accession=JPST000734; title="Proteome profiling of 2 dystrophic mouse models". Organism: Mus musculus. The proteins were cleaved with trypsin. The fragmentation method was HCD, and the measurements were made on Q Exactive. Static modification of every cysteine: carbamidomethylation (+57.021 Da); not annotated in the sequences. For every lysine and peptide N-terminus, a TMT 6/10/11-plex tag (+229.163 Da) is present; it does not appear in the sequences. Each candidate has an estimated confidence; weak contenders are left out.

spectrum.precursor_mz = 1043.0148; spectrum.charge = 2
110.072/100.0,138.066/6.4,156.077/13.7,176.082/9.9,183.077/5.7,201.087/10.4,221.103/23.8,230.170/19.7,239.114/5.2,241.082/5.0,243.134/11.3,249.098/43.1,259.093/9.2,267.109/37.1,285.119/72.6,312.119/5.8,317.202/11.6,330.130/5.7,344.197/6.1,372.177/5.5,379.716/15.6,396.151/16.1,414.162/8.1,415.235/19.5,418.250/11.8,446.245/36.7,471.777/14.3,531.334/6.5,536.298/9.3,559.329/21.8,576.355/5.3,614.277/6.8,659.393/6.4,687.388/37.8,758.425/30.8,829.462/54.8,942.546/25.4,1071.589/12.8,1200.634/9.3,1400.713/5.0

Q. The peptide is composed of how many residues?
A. Number of residues: 17.

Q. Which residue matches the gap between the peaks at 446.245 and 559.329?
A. The difference is 113.084, which corresponds to leucine or isoleucine (L/I), residue mass 113.084.

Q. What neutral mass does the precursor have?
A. A neutral mass of 2084.015 Da follows from (m/z − 1.00728) × 2.

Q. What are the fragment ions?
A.
mz,ion
110.072,imm H
183.077,int. EA-H2O
201.087,int. EA
230.170,tag ion
241.082,int. EE-H2O
243.134,int. EL
259.093,int. EE
267.109,y2-H2O
285.119,y2
312.119,int. EEA-H2O
317.202,b1
330.130,int. EEA
372.177,int. LEE
396.151,y3-H2O
414.162,y3
418.250,a2
446.245,b2
531.334,a3
559.329,b3
614.277,y5
659.393,a4
687.388,b4
758.425,b5
829.462,b6
942.546,b7
1071.589,b8
1200.634,b9
1400.713,b11

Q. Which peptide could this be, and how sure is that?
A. SELQAALEEAEASLEHE (prob. 99%)